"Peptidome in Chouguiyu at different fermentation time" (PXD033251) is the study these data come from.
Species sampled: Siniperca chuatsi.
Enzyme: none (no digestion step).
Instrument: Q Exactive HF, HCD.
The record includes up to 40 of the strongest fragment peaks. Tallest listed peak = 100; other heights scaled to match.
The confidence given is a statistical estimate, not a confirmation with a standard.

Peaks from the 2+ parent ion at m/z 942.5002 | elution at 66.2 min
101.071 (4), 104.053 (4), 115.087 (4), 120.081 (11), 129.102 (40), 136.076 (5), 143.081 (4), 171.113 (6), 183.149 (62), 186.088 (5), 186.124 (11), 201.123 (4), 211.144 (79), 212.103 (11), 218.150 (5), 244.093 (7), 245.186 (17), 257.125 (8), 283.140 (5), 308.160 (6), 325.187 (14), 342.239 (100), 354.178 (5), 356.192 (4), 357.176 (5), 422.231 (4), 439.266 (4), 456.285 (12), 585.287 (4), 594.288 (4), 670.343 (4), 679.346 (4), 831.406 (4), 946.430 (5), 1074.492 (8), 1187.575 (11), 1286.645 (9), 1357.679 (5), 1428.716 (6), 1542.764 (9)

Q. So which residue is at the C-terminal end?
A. Leucine or isoleucine [L/I].

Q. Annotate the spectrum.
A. y(2) at 245.19; y(3) at 342.24; y(4) at 456.29; b(2) at 186.12; b(8) at 831.41; b(9) at 946.43; b(10) at 1074.49; b(11) at 1187.58; b(11)^2 at 594.29; b(12) at 1286.65; b(13) at 1357.68; b(13)^2 at 679.35; b(14) at 1428.72; b(15) at 1542.76; b(11)-18^2 at 585.29; b(13)-18^2 at 670.34; int. AA-28 at 115.09; int. AA at 143.08; int. VA at 171.11; int. PL-28 at 183.15; int. QG at 186.09; int. SL at 201.12; int. PL at 211.14; int. NP at 212.10; int. DQ at 244.09; int. AAN at 257.13; int. ANP at 283.14; int. NPL at 325.19; int. AANP at 354.18; int. VAAN at 356.19; int. DQI at 357.18; imm. Q at 101.07; imm. M at 104.05

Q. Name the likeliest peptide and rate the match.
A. GKMQGSLEDQIVAANPLL, very strong, 99%